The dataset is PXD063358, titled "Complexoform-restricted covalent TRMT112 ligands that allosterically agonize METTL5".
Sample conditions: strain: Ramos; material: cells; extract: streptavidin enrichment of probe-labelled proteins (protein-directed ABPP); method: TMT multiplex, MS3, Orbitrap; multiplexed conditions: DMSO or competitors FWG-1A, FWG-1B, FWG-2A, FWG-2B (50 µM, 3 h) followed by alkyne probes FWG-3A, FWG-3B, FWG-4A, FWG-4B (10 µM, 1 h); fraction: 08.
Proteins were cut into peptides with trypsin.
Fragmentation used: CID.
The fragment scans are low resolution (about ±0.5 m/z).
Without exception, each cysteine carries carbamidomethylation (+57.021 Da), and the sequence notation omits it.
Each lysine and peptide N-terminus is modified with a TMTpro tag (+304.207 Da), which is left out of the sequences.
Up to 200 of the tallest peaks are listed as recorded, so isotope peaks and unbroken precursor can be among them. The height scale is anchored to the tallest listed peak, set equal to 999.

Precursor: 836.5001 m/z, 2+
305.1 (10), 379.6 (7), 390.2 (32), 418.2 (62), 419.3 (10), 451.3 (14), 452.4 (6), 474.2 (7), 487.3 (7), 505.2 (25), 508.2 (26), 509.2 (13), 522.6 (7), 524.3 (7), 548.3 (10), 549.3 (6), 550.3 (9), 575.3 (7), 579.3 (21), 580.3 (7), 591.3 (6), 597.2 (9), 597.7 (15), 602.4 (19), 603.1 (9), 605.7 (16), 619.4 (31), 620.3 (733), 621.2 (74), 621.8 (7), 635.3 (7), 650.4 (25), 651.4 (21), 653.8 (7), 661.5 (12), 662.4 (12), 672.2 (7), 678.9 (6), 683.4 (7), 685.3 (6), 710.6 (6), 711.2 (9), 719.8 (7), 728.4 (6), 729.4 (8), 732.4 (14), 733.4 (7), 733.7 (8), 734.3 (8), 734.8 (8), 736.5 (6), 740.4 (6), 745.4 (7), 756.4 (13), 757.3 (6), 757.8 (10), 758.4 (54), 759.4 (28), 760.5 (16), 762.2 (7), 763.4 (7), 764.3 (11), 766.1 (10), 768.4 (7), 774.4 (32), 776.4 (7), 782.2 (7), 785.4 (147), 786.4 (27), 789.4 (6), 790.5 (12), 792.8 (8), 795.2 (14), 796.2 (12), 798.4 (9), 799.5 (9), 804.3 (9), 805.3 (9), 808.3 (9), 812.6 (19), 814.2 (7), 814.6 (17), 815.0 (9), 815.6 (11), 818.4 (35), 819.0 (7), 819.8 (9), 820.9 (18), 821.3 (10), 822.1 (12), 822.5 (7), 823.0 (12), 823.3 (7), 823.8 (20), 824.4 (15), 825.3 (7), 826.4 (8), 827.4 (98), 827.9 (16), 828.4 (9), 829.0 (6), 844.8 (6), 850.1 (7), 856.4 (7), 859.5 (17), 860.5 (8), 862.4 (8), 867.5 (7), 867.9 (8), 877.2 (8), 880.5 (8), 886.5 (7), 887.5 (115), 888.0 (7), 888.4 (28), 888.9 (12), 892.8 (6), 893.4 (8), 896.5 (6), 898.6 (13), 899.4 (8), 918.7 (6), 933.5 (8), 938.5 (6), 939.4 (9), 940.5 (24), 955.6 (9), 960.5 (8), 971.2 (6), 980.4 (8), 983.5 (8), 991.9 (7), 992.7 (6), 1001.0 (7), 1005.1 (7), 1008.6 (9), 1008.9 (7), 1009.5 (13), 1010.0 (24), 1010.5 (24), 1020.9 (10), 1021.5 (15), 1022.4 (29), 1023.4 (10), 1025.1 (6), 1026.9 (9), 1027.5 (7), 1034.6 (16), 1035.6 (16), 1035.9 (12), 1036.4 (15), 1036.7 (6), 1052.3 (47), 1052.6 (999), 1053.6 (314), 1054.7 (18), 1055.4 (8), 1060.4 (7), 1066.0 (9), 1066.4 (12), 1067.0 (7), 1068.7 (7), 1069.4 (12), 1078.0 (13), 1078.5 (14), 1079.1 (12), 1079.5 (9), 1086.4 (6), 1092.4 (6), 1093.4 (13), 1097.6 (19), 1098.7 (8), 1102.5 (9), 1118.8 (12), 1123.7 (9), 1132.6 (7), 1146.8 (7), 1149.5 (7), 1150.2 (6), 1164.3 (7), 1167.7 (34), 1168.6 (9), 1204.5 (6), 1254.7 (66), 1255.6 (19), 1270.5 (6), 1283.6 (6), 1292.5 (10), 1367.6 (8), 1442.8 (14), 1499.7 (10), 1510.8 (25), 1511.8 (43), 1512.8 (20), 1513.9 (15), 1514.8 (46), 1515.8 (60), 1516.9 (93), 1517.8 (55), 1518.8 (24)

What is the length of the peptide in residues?
Number of residues: 13.

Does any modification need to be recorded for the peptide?
Negative.

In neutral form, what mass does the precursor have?
It is 1670.986 Da, since (m/z − 1.00728) × 2 gives that value.

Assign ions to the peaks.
[(390.2, "a1"), (418.2, "b1"), (419.3, "b1 M+1"), (505.2, "b2"), (620.3, "b3"), (621.2, "b3 M+1"), (774.4, "b5"), (785.4, "y7"), (786.4, "y7 M+1"), (827.4, "parent-H2O 2+"), (887.5, "b6"), (1052.6, "y10"), (1053.6, "y10 M+1"), (1167.7, "y11"), (1168.6, "y11 M+1"), (1254.7, "y12"), (1255.6, "y12 M+1")]

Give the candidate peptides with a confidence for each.
1) LSDPGIPITVLSR: 99%

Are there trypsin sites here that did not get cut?
No, none.

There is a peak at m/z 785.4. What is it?
The peak at m/z 785.4 comes from y7, that is, the last 7 residues (PITVLSR), charge 1+.

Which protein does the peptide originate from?
Tyrosine-protein kinase JAK1 (JAK1, P23458), residues 737 to 749.